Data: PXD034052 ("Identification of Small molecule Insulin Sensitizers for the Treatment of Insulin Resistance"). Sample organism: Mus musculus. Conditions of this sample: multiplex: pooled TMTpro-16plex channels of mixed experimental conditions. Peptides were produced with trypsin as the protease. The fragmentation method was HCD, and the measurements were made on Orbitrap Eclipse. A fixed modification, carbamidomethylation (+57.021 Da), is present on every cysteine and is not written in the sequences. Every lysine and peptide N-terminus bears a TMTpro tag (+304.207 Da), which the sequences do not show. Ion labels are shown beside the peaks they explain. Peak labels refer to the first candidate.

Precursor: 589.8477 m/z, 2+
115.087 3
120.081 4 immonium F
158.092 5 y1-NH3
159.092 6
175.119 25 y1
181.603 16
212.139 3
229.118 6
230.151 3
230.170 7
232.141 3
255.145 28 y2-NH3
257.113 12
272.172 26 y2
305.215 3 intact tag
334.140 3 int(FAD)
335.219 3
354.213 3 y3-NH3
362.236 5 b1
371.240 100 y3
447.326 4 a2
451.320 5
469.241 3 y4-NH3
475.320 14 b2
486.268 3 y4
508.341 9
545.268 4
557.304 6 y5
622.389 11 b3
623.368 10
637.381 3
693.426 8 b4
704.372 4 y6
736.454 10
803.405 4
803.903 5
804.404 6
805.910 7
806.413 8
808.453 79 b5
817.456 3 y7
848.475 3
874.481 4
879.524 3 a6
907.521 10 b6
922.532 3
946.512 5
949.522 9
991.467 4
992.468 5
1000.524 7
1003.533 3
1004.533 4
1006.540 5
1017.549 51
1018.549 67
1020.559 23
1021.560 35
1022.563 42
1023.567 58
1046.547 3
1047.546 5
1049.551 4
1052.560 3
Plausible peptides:
1) GLFADVPR, probability 99%
Mods: only the fixed ones | Elemental formula: C48[13C]7H88N12[15N]2O14 | Theoretical neutral mass: 1177.6780 Da | Precursor mass error: +2.4 ppm | Share of listed intensity explained: 42% | Backbone bonds with an ion: 7 of 7 | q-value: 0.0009 | Protein: Spindle and centriole-associated protein 1 (Spice1, Q8C804) | Location: 120-127 | Species: Mus musculus | Order not shown by the fragments: none